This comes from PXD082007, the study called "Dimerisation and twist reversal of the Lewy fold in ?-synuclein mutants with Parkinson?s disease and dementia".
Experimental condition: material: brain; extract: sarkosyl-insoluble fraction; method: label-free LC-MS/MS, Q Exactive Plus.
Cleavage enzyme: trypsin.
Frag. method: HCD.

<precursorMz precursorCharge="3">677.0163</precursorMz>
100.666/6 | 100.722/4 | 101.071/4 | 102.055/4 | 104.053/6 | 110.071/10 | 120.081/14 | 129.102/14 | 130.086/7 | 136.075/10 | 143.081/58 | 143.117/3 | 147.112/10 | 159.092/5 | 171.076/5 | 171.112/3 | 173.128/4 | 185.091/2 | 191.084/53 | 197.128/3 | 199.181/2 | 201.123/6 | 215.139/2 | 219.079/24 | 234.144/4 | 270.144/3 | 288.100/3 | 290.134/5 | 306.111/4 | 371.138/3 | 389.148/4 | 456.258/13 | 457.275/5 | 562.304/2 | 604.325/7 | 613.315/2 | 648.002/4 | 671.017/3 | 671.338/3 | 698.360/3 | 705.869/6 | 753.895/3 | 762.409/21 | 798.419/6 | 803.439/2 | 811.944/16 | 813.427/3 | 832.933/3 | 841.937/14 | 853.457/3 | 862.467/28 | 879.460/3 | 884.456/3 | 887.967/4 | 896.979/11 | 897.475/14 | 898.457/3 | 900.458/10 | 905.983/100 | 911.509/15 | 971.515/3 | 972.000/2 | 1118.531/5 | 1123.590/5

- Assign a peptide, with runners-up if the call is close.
  SMSTVIRMPDGGFRLFSK (99%)

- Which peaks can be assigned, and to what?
    104.053 Imm-M
  120.081 Imm-F
  129.102 y1-H2O+
  130.086 y1-NH3+
  147.112 y1+
  173.128 int TV-CO
  191.084 a2+
  201.123 int TV
  219.079 b2+
  234.144 y2+
  288.100 b3-H2O+
  306.111 b3+
  389.148 b4-H2O+
  456.258 y8++
  604.325 y16+++
  648.002 y17+++
  671.017 precursor-H2O+++
  671.338 precursor-NH3+++
  705.869 y12++
  753.895 y13-NH3++
  762.409 y13++
  811.944 y14++
  853.457 y15-H2O++
  862.467 y15++
  896.979 y16-H2O++
  897.475 y16-NH3++
  898.457 b16++
  905.983 y16++
  911.509 y8+
  1118.531 b10+
  1123.590 y10+